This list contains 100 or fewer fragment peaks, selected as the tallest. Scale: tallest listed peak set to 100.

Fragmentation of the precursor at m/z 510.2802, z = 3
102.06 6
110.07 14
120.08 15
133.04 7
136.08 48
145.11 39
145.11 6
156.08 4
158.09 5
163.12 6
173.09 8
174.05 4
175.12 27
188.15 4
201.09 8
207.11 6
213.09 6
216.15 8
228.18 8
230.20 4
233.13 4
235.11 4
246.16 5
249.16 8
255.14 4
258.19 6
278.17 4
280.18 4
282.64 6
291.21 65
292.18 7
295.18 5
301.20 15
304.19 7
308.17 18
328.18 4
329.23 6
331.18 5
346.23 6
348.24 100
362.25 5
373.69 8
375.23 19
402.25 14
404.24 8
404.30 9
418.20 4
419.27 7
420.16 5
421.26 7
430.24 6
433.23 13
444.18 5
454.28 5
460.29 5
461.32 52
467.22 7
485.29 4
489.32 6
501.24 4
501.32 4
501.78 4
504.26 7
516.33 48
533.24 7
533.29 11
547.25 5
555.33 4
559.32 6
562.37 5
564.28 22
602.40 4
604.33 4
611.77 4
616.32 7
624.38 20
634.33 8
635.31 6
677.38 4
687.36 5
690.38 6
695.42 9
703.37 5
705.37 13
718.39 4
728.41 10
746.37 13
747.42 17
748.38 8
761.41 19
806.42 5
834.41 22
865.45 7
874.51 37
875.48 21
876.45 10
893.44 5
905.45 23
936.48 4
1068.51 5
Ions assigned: 291.21 = y1+ +K(+144.10); 348.24 = y2+ +G; 461.32 = y3+ +L; 624.38 = y4+ +Y; 695.42 = y5+ +A; 404.24 = b2+ +MK(+144.10); 533.29 = b3+ +E; 634.33 = b4+ +T; 705.37 = b5+ +A; 834.41 = b6+ +E; 905.45 = b7+ +A; 1068.51 = b8+ +Y; 616.32 = b4-H2O+; 687.36 = b5-H2O+; 677.38 = a5+; 806.42 = a6+; 102.06 = immonium E; 136.08 = immonium Y; 145.11 = cleaved tag
Possible identities:
- MK(+144.10)ETAEAYLGK(+144.10) (99%)
Molecular formula: C62[13C]6H113N15[15N]2O20S; Calculated mass: 1527.8211 Da; Explained intensity: 40%; Bonds covered: 9 of 10; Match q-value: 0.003; Protein match: Endoplasmic reticulum chaperone BiP (Hspa5, P20029); Order not fixed by the main ion series: M1-K2

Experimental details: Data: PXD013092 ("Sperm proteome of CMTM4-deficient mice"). Sample: Mus musculus. The sample: material: sperm; itraq mix: Cmtm4 knockout and wild type. Digestion of the proteins employed trypsin. The measurements were made on Q Exactive.